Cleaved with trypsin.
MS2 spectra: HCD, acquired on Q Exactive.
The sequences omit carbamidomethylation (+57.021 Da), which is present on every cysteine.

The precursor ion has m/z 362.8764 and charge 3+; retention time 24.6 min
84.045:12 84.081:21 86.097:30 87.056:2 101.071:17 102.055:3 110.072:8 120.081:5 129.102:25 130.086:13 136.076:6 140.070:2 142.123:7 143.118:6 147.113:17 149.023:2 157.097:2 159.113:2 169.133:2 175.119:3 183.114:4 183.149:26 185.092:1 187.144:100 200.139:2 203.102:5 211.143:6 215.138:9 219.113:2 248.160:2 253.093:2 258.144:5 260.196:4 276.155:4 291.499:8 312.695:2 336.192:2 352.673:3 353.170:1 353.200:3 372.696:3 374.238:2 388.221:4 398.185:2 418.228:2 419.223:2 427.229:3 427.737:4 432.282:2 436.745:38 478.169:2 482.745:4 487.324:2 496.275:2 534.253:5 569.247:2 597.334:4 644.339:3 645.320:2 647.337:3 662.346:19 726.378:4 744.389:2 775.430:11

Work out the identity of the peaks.
84.05 -> imm. E-H2O | 84.08 -> imm. K-NH3 | 86.10 -> imm. L/I | 102.06 -> imm. E | 129.10 -> y1-H2O | 130.09 -> y1-NH3 | 147.11 -> y1 | 183.15 -> internal IP-CO | 187.14 -> a2 | 203.10 -> y3 2+ | 211.14 -> internal IP | 215.14 -> b2 | 258.14 -> y2-H2O | 276.16 -> y2 | 291.50 -> y7 3+ | 388.22 -> y6 2+ | 427.74 -> y7-H2O 2+ | 436.75 -> y7 2+ | 597.33 -> internal PITRE | 644.34 -> y5-H2O | 645.32 -> y5-NH3 | 662.35 -> y5 | 726.38 -> internal PITREE | 775.43 -> y6

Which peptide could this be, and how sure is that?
{"TIPITREEK": "99%"}